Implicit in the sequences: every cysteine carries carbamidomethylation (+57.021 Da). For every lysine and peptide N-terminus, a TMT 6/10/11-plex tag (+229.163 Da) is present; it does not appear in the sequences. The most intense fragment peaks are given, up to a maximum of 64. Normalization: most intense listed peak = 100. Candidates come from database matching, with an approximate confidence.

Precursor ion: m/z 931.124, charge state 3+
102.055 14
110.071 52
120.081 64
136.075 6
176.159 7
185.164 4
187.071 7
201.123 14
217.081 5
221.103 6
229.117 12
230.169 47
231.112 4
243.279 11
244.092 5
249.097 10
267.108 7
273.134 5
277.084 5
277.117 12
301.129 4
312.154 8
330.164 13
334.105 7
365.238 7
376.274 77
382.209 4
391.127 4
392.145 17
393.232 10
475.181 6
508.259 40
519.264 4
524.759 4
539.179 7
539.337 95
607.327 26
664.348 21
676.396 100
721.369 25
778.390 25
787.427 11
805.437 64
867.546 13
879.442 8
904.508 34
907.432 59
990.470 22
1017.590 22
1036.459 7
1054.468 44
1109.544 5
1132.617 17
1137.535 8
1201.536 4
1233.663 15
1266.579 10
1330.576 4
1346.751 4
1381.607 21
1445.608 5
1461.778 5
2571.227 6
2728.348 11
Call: YDVGGGEM[Oxidation]FEDLTDLVEHYK
Confidence: 0.99
Other contenders: n/a
Theoretical neutral mass: 2790.3464 Da
Share of listed intensity explained: 93%
Protein's organism: Nematostella vectensis
Residues the ladder does not order: none
Matched peaks: 102.055 imm E, 110.071 imm H, 120.081 imm F, 136.075 imm Y, 187.071 int GE, 201.123 int DL-CO, 217.081 int TD, 229.117 int DL, 230.169 intact tag, 244.092 int GGE, 249.097 int EH-H2O, 267.108 int EH, 273.134 int HY-CO, 277.084 int EM[Oxidation], 277.117 int FE, 301.129 int HY, 312.154 int DLT-H2O, 330.164 int DLT, 334.105 int GEM[Oxidation], 365.238 a(1), 376.274 y(1), 391.127 int GGEM[Oxidation], 392.145 int FED, 393.232 b(1), 508.259 b(2), 539.179 int M[Oxidation]FED, 539.337 y(2), 607.327 b(3), 664.348 b(4), 676.396 y(3), 721.369 b(5), 778.390 b(6), 787.427 y(4)-H2O, 805.437 y(4), 879.442 a(7), 904.508 y(5), 907.432 b(7), 990.470 b(8)-CH4SO, 1017.590 y(6), 1036.459 b(8)-H2O, 1054.468 b(8), 1132.617 y(7), 1137.535 b(9)-CH4SO, 1201.536 b(9), 1233.663 y(8), 1266.579 b(10)-CH4SO, 1330.576 b(10), 1346.751 y(9), 1381.607 b(11)-CH4SO, 1445.608 b(11), 1461.778 y(10)

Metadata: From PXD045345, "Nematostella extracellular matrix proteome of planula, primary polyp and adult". The sample was obtained from Nematostella vectensis. Recorded for this sample: material: decellularized mesoglea (extracellular matrix). The digest was prepared with trypsin. Analysis was carried out on Q Exactive.